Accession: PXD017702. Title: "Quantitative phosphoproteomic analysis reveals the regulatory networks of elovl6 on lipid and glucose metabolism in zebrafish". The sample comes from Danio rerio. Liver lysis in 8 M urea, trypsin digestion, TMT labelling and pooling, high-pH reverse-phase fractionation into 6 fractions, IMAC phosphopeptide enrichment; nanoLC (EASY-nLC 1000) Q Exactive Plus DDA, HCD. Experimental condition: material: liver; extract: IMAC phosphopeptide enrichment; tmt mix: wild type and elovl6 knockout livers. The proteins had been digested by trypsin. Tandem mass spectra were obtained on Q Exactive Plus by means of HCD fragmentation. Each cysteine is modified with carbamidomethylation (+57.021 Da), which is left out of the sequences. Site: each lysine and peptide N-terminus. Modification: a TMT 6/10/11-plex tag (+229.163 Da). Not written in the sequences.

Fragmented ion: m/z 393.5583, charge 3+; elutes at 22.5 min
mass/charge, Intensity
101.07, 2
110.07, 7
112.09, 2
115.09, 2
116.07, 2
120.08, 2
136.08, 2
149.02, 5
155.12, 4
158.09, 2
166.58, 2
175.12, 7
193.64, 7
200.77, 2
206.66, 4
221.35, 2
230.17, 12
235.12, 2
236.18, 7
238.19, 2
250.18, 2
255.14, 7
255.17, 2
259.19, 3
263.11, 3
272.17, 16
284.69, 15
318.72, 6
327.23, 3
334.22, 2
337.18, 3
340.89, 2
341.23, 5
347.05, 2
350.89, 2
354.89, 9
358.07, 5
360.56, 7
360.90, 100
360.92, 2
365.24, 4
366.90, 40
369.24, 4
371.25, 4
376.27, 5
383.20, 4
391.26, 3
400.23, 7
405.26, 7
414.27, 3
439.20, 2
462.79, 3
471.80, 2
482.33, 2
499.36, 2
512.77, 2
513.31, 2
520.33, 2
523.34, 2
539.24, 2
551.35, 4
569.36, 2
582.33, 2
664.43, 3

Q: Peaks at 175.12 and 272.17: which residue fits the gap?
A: For a gap of 97.05, the match is proline (P), with residue mass 97.05.

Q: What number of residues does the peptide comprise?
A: It contains 7 residues.

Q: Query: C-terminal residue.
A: Arginine (R)

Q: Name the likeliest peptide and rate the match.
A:
1. RLS[Phospho]IQPR, probability 99%

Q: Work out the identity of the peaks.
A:
Q immonium: 101.07
R-NH3 immonium: 112.09
y1-NH3: 158.09
y1: 175.12
b1^2: 193.64
tag ion: 230.17
b2^2: 250.18
y2-NH3: 255.14
y2: 272.17
b3-H3PO4^2: 284.69
b4-H3PO4^2: 341.23
precursor-H3PO4^3: 360.90
y3-NH3: 383.20
y3: 400.23
b5-H3PO4^2: 405.26
b2-NH3: 482.33
b2: 499.36
y4: 513.31
y5-H3PO4: 582.33

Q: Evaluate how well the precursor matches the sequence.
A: The deviation from the calculated m/z of 393.5585 is -0.4 ppm.

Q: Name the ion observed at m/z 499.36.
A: The peak at m/z 499.36 is assigned to b2, which represents the first 2 residues (RL), charge 1+.